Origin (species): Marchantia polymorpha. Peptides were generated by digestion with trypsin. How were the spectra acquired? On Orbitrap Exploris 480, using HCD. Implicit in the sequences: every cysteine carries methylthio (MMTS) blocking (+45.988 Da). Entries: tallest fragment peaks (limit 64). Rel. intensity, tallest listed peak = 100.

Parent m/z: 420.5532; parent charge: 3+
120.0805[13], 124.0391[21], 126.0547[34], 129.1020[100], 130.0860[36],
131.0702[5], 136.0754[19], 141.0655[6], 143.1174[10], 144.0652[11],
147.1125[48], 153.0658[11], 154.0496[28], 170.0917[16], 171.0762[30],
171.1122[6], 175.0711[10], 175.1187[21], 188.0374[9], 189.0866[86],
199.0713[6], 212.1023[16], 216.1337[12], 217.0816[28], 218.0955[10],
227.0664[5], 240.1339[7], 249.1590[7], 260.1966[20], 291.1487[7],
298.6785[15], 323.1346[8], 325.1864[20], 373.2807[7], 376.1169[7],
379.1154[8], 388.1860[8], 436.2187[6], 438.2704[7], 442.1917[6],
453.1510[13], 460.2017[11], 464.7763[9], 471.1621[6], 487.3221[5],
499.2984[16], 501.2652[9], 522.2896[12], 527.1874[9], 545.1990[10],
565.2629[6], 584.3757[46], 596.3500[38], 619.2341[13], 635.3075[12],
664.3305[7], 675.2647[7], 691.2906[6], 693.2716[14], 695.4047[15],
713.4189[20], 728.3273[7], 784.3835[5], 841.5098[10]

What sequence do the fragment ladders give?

The precursor ion (m/z 420.5532, charge 3+) has a neutral mass of 1258.638 Da.

y fragments, read from the C-terminus, starting with one water and one proton (19.018):
y1 147.1125: +128.0947 = K
y2 260.1966: +113.0841 = L/I
y3 373.2807: +113.0841 = L/I
y4 487.3221: +114.0414 = N
y5 584.3757: +97.0536 = P
y6 713.4189: +129.0432 = E
y7 841.5098: +128.0909 = K
What is left from the last y ion to MH+: 418.14 = a gap (residues unknown)

So far the sequence reads <418.14>KEPNLLK, with masses in place of the unread parts. I and L are not distinguished.

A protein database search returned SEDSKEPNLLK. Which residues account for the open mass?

Gap 418.14 -> SEDS (418.134)
Calculated mass 1258.640 Da; observed 1258.638 Da.

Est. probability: 99%
Fragment assignments:
129.1020 y1-H2O
130.0860 y1-NH3
147.1125 y1
189.0866 a2
199.0713 b2-H2O
217.0816 b2
260.1966 y2
325.1864 PNL internal
373.2807 y3
438.2704 PNLL internal
460.2017 EDSK internal
464.7763 y8(2+)
487.3221 y4
522.2896 y9(2+)
584.3757 y5
695.4047 y6-H2O
713.4189 y6
841.5098 y7